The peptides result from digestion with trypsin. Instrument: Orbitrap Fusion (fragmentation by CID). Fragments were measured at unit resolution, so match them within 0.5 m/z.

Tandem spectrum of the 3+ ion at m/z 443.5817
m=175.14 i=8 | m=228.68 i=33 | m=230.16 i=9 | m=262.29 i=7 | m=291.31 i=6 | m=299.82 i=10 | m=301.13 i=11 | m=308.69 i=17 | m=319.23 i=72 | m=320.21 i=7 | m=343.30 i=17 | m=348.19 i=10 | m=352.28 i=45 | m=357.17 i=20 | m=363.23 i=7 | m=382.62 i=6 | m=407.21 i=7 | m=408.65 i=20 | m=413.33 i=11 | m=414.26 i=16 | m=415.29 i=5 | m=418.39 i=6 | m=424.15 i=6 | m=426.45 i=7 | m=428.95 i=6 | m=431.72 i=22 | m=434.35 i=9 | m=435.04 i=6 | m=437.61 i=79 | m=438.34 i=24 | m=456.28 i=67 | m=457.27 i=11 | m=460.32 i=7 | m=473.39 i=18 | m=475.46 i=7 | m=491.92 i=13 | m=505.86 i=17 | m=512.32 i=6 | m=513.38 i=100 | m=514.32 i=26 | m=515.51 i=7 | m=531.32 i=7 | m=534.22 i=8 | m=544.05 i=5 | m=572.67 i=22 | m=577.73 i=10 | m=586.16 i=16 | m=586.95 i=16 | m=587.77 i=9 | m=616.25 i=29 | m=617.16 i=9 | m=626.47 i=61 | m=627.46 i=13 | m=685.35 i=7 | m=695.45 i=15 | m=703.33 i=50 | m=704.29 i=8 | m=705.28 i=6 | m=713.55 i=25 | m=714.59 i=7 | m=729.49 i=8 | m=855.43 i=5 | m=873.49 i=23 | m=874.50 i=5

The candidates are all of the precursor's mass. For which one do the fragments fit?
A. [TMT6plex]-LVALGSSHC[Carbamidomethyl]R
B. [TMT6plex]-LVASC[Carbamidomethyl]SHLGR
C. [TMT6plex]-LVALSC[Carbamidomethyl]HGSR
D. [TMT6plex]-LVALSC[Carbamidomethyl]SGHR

Choice C, [TMT6plex]-LVALSC[Carbamidomethyl]HGSR. The counts of b and y ions that match are 8 for A, 6 for B, 18 for C and 14 for D.

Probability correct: 0.99
Assignments:
- 175.14: y1
- 228.68: y4^2
- 262.29: y2
- 299.82: y5-H2O^2
- 308.69: y5^2
- 319.23: y3
- 343.30: b1
- 352.28: y6^2
- 357.17: b5^2
- 408.65: y7^2
- 414.26: a2
- 456.28: y4
- 457.27: y4 isotope
- 505.86: b7^2
- 513.38: b3
- 514.32: b3 isotope
- 577.73: b9^2
- 616.25: y5
- 617.16: y5 isotope
- 626.47: b4
- 627.46: b4 isotope
- 685.35: y6-H2O
- 703.33: y6
- 704.29: y6 isotope
- 713.55: b5
- 714.59: b5 isotope
- 873.49: b6
- 874.50: b6 isotope